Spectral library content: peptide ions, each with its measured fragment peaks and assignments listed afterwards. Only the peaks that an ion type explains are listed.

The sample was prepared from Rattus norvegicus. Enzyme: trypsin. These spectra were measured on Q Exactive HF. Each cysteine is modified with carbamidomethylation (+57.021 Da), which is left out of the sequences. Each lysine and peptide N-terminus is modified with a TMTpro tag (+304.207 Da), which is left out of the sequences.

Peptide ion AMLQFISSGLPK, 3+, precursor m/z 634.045
- 120.081 (48) = imm F,
- 201.123 (2) = IS internal,
- 214.082 (3) = SSG-H2O internal,
- 232.093 (1) = SSG internal,
- 233.165 (3) = FI-CO internal,
- 242.150 (2) = LQ internal,
- 261.160 (1) = FI internal,
- 305.215 (5) = cleaved tag,
- 330.181 (2) = FIS-H2O internal,
- 348.192 (2) = FIS internal,
- 348.257 (3) = a1,
- 376.252 (6) = b1,
- 451.320 (21) = y1,
- 507.292 (25) = b2,
- 548.373 (100) = y2,
- 592.382 (2) = a3,
- 620.376 (31) = b3,
- 661.457 (2) = y3,
- 718.480 (5) = y4,
- 720.440 (3) = a4,
- 748.435 (90) = b4,
- 805.510 (3) = y5,
- 867.508 (6) = a5,
- 878.474 (2) = b5-NH3,
- 892.542 (7) = y6,
- 895.503 (56) = b5,
- 1008.588 (7) = b6,
- 1221.664 (3) = b9-H2O,
- 1239.672 (2) = b9
Conf.: firm

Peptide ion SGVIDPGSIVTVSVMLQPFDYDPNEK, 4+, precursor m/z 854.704
- 120.081 (3) = imm F,
- 136.076 (3) = imm Y,
- 155.081 (3) = PG internal,
- 173.128 (3) = SI-CO internal,
- 187.108 (3) = VS internal,
- 201.123 (4) = SI internal,
- 212.103 (5) = PN internal,
- 217.134 (7) = PF-CO internal,
- 224.103 (13) = PGS-H2O internal,
- 242.114 (5) = PGS internal,
- 242.150 (3) = LQ internal,
- 245.129 (5) = PF internal,
- 318.148 (5) = SVM internal,
- 341.145 (3) = PNE internal,
- 360.155 (14) = PFD internal,
- 373.190 (4) = MLQ internal,
- 387.223 (3) = y4-H2O^2,
- 387.720 (5) = y4-NH3^2,
- 451.320 (18) = y1,
- 523.218 (3) = PFDY internal,
- 541.193 (3) = FDYD internal,
- 548.337 (14) = b3,
- 562.352 (3) = y2-H2O,
- 580.363 (13) = y2,
- 638.246 (25) = PFDYD internal,
- 661.421 (24) = b4,
- 677.379 (3) = y3-NH3,
- 694.406 (15) = y3,
- 774.433 (4) = y4-NH3,
- 776.447 (98) = b5,
- 791.458 (100) = y4,
- 873.500 (3) = b6,
- 906.485 (15) = y5,
- 930.522 (11) = b7,
- 989.559 (5) = a8,
- 999.544 (49) = b8-H2O,
- 1017.554 (34) = b8,
- 1069.549 (8) = y6,
- 1102.644 (3) = a9,
- 1112.627 (37) = b9-H2O,
- 1130.638 (20) = b9,
- 1184.576 (6) = y7,
- 1229.706 (23) = b10,
- 1312.744 (15) = b11-H2O,
- 1330.754 (15) = b11,
- 1411.813 (15) = b12-H2O,
- 1428.697 (38) = y9,
- 1498.844 (5) = b13-H2O,
- 1538.744 (9) = y10-H2O,
- 1597.913 (4) = b14-H2O
Conf.: firm